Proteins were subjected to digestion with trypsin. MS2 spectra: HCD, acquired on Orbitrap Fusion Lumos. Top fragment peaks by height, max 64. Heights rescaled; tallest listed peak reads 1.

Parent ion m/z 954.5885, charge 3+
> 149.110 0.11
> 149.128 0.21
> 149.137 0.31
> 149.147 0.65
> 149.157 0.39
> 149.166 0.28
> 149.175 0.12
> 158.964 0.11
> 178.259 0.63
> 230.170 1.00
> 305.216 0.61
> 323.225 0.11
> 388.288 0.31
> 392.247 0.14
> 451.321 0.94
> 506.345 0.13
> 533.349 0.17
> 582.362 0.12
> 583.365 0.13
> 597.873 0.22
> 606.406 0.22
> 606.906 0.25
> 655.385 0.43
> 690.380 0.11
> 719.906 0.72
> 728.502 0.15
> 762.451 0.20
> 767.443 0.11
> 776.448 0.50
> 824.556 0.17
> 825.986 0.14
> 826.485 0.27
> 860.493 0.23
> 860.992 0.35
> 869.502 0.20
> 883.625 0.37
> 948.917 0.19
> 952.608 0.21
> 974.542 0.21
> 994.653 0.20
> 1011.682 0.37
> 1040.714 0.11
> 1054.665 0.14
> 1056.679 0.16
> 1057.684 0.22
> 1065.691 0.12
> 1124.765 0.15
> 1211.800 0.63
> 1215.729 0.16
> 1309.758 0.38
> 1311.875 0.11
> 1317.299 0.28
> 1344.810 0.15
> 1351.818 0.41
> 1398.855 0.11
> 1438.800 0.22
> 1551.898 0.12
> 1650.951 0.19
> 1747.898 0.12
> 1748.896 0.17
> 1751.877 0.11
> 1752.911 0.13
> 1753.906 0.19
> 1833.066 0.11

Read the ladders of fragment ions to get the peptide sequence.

Precursor m/z 954.5885, charge 3+, neutral mass 2860.744 Da.

In the y series, reading runs from the C-terminus and begins at water plus a proton (19.018):
y1 451.321: +432.303 = K(+304.21)
y2 883.625: +432.304 = K(+304.21)
y3 1011.682: +128.057 = Q
y4 1124.765: +113.083 = L/I
y5 1211.800: +87.035 = S
From the last y ion to the intact peptide (MH+): 1649.95 = an unresolved gap

From the N-terminus, the b series, with one proton (1.007) as its origin:
b1 392.247: +391.240 = S with the terminal +304.21
b2 824.556: +432.309 = K(+304.21)
b3 952.608: +128.052 = Q
b4 1065.691: +113.083 = L/I
b6 1309.758: +244.067 = perhaps D + E (order unknown)
b7 1438.800: +129.042 = E
b8 1551.898: +113.098 = L/I
b9 1650.951: +99.053 = V

Combined: (tmtpro)-SK(tmtpro)QL<244.067>ELVSLQK(tmtpro)K(tmtpro). These steps give only the mass of each gap. I and L are not distinguished.

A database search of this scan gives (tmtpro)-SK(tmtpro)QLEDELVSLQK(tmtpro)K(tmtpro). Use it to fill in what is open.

244.067 Da is ED, whose residues add up to 244.070.
Total: 2860.738 Da calculated, 2860.744 Da from the precursor.

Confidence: secure
Interpreted peaks: 305.216: intact tag; 392.247: b1; 451.321: y1; 506.345: y3 2+; 533.349: b4 2+; 597.873: b5 2+; 606.406: y5 2+; 606.906: y5 2+ M+1; 655.385: b6 2+; 719.906: b7 2+; 767.443: b8-H2O 2+; 776.448: b8 2+; 824.556: b2; 825.986: b9 2+; 860.493: b10-H2O 2+; 860.992: b10-NH3 2+; 869.502: b10 2+; 883.625: y2; 948.917: precursor-NH3 3+; 952.608: b3; 994.653: y3-NH3; 1011.682: y3; 1065.691: b4; 1124.765: y4; 1211.800: y5; 1309.758: b6; 1438.800: b7; 1551.898: b8; 1650.951: b9; 1833.066: b11-H2O